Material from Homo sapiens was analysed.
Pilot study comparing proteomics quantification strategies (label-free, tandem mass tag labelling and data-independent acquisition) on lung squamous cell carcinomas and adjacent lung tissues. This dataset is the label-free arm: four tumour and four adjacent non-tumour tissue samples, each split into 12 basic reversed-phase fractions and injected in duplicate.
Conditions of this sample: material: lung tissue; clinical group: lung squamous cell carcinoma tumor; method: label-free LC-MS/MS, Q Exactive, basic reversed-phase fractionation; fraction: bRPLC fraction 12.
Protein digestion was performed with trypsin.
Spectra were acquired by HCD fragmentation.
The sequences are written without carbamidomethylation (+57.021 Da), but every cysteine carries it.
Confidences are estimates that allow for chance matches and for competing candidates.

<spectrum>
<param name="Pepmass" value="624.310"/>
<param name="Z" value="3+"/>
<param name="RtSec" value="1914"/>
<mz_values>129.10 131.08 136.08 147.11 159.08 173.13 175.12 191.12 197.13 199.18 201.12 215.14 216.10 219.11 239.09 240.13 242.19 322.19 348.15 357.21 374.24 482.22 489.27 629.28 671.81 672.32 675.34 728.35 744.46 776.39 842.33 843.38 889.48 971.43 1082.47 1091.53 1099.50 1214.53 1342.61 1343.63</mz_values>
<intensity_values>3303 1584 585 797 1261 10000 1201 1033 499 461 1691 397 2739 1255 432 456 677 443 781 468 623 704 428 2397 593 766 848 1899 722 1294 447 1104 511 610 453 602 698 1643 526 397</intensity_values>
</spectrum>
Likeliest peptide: SISQLKDQQDVFCFR
How sure: secure, 99%
Modified residues: only the fixed ones
Formula: C81H127N23O26S
Backbone bonds with an ion: 11 of 14
Protein match: Signal transducer and activator of transcription 2 (STAT2, P52630)
Organism: Homo sapiens
Precursor neutral mass: 1869.908 Da
Peak assignments: y1 175.12, y2 322.19, y3 482.22, y4 629.28, y5 728.35, y6 843.38, y7 971.43, y8 1099.50, y9 1214.53, y10 1342.61, y10++ 671.81, b2 201.12, y8-NH3 1082.47, a2 173.13, int. SQ 216.10, int. LK 242.19, int. LKD 357.21, y10++ M+1 672.32